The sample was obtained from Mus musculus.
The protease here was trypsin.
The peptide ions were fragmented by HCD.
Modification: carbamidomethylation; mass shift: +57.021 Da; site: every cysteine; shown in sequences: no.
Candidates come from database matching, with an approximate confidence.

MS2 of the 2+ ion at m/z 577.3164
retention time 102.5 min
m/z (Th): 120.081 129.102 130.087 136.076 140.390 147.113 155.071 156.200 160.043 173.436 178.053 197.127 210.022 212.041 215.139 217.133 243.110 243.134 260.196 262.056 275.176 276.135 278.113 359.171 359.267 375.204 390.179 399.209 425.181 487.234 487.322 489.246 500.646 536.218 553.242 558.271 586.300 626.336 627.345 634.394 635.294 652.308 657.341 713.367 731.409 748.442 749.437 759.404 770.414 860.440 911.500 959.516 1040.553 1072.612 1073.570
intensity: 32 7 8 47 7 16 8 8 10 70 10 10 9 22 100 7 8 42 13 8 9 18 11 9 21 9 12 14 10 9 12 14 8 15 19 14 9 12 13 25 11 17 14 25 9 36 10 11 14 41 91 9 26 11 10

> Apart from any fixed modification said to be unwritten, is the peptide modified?
No reportable modification.

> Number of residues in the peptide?
It has 9 residues.

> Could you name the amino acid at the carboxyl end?
Residue: lysine (K).

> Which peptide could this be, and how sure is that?
LEYNFQVLK
Conf.: confident
Not ruled out: none close

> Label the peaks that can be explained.
y1 at 147.113, y2 at 260.196, y3 at 359.267, y4 at 487.322, y5 at 634.394, y6 at 748.442, y7 at 911.500, y8 at 1040.553, b2 at 243.134, y1-18 at 129.102, y1-17 at 130.087, y6-17 at 731.409, a2 at 215.139, internal-FQ at 276.135, internal-YN at 278.113, internal-FQV at 375.204, internal-NFQ at 390.179, internal-YNF at 425.181, internal-NFQV at 489.246, internal-YNFQ at 553.242, immonium F at 120.081, immonium Y at 136.076
Further peaks fit a co-eluting peptide: VPFNQALVFSNLHSR (3+), giving b2 at 197.127, y3 at 399.209, b5 at 586.300, y5 at 626.336, b6 at 657.341, y6 at 713.367, y7 at 860.440